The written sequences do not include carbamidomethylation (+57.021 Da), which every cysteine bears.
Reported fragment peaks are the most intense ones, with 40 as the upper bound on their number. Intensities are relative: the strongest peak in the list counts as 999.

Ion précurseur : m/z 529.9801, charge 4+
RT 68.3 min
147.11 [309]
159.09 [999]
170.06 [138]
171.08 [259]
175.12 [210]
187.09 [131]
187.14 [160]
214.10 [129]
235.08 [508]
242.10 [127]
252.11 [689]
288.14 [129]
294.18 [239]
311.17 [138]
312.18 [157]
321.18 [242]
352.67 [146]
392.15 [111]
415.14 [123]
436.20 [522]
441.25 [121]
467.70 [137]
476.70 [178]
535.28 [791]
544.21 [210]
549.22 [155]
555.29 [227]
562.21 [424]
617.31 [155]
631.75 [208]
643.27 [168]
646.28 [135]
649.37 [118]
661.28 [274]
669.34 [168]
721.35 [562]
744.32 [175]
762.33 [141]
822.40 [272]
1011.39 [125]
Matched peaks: [(147.11, "y1 +K"), (294.18, "y2 +F"), (441.25, "y3 +F"), (555.29, "y4 +N"), (669.34, "y5 +N"), (252.11, "b2 +NH"), (476.70, "b8(2+)"), (631.75, "b10(2+) +YM(+15.99)"), (235.08, "b2-NH3"), (467.70, "b8-H2O(2+)"), (549.22, "b9-H2O(2+)"), (159.09, "W immonium")]
Suggested sequence: NHPESYHSYM(+15.99)WNNFFK 99%
Molecular formula: C98H125N25O27S | Monoisotopic mass: 2115.8897 Da | Matched intensity: 39% | Backbone bonds with an ion: 8 of 15 | Species: Homo sapiens

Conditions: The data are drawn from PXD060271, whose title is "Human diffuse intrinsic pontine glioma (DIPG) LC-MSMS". The sample was prepared from Homo sapiens. Proteins were proteolysed with trypsin. Instrument = Q Exactive HF; fragmentation = HCD.